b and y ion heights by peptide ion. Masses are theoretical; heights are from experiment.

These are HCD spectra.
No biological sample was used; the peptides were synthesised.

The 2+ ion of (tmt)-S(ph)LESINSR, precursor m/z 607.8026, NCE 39
175.12 999 y1+
262.15 250 y2+
376.19 200 y3+
397.17 290 b1+
489.28 170 y4+
510.25 20 b2+
576.31 759 y5+
639.30 160 b3+
705.35 230 y6+
726.33 40 b4+
818.44 270 y7+
839.41 10 b5+
953.45 20 b6+

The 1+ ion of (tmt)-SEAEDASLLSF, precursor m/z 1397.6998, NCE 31
317.20 60 b1+
446.24 180 b2+
517.28 140 b3+
646.32 220 b4+
761.35 999 b5+
832.39 410 b6+
919.42 799 b7+
1032.50 529 b8+
1145.59 380 b9+
1232.62 120 b10+

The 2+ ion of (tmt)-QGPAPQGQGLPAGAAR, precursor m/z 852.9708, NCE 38
175.12 320 y1+
246.16 60 y2+
317.19 30 y3+
358.23 999 b1+
374.21 110 y4+
415.25 519 b2+
445.25 40 y5+
512.30 100 b3+
542.30 470 y6+
561.80 130 y12++
583.34 629 b4+
655.39 50 y7+
674.36 20 y15++
680.39 20 b5+
712.41 140 y8+
808.45 120 b6+
840.47 50 y9+
865.47 50 b7+
897.49 180 y10+
993.53 70 b8+
1025.55 40 y11+
1050.55 120 b9+
1122.60 350 y12+
1163.64 120 b10+
1193.64 40 y13+
1290.69 120 y14+
1331.73 10 b12+
1347.71 220 y15+
1459.79 20 b14+
1530.82 20 b15+

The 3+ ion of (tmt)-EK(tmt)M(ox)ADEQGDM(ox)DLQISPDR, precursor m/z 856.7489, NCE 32
175.12 999 y1+
358.74 182 b2++
359.21 182 b1+
387.20 363 y3+
432.26 91 b3++
474.23 636 y4+
525.29 999 b5++
587.31 272 y5+
589.81 363 b6++
653.84 363 b7++
682.35 91 b8++
715.37 272 y6+
739.86 636 b9++
828.46 999 y7+
870.89 363 b11++
943.48 182 y8+
991.47 182 b13++
1090.52 91 y9+
1091.52 91 b15++

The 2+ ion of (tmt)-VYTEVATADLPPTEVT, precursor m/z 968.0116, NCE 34
329.24 70 b1+
492.30 50 b2+
546.28 50 y5+
593.35 40 b3+
643.33 999 y6+
722.39 200 b4+
756.41 10 y7+
821.46 260 b5+
892.50 230 b6+
993.55 130 b7+
1064.58 70 b8+
1179.61 819 b9+
1292.69 450 b10+

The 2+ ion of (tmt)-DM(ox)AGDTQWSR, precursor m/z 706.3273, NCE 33
175.12 285 y1+
345.20 285 b1+
677.34 999 y5+
735.32 428 b5+

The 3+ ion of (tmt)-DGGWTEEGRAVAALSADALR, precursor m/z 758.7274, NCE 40
175.12 829 y1+
288.20 70 y2+
345.20 340 b1+
359.24 999 y3+
402.22 60 b2+
459.24 150 b3+
474.27 50 y4+
545.30 80 y5+
609.29 160 b9++
632.34 170 y6+
635.86 320 y13++
644.81 50 b10++
645.32 230 b4+
694.34 90 b11++
700.39 150 y14++
729.86 180 b12++
745.42 150 y7+
746.37 210 b5+
764.91 50 y15++
765.38 380 b13++
816.46 250 y8+
821.92 160 b14++
865.44 100 b15++
875.41 320 b6+
887.49 400 y9+
936.98 80 y18++
958.47 899 b17++
965.49 440 y19++
986.56 240 y10+
993.99 120 b18++
1004.45 180 b7+
1050.53 110 b19++
1057.60 300 y11+

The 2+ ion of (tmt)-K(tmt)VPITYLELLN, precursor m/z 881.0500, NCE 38
133.06 40 y1+
246.14 40 y2+
499.34 380 b5++
580.88 659 b6++
587.43 130 b1+
637.42 569 b7++
686.50 140 b2+
701.94 999 b8++
758.48 80 b9++
896.63 40 b4+
997.68 50 b5+
1160.74 40 b6+
1273.83 20 b7+
1402.87 50 b8+

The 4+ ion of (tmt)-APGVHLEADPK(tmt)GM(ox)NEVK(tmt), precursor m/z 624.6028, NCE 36
301.21 130 b1+
346.21 969 b5++
376.28 160 y1+
402.75 190 b6++
455.28 130 b3+
459.60 30 y8+++
467.27 290 b7++
475.34 110 y2+
502.79 100 b8++
525.31 20 b11+++
544.32 10 b12+++
554.35 999 b4+
560.30 330 b9++
602.33 20 y12+++
631.34 20 b14+++
640.38 20 y7++
648.02 50 y13+++
674.36 10 b15+++
688.90 559 y8++
691.41 150 b5+
707.38 10 b16+++
718.43 60 y4+
732.40 20 y16+++
746.42 70 y9++
781.93 110 y10++
804.49 10 b6+
815.97 30 b12++
846.46 200 y11++
903.00 140 y12++
922.49 30 y6+
1119.60 60 b9+

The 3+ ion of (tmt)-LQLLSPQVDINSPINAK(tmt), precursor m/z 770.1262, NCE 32
343.25 57 b1+
376.28 314 y1+
386.25 285 y5++
429.77 86 y6++
447.31 228 y2+
471.31 57 b2+
561.36 457 y3+
584.40 171 b3+
674.44 114 y4+
697.48 428 b4+
771.49 714 y5+
784.51 999 b5+
858.52 228 y6+
972.57 314 y7+
1009.62 228 b7+
1085.65 57 y8+
1108.69 114 b8+
1200.68 86 y9+
1223.72 285 b9+
1336.80 86 b10+
1450.85 57 b11+
1537.88 57 b12+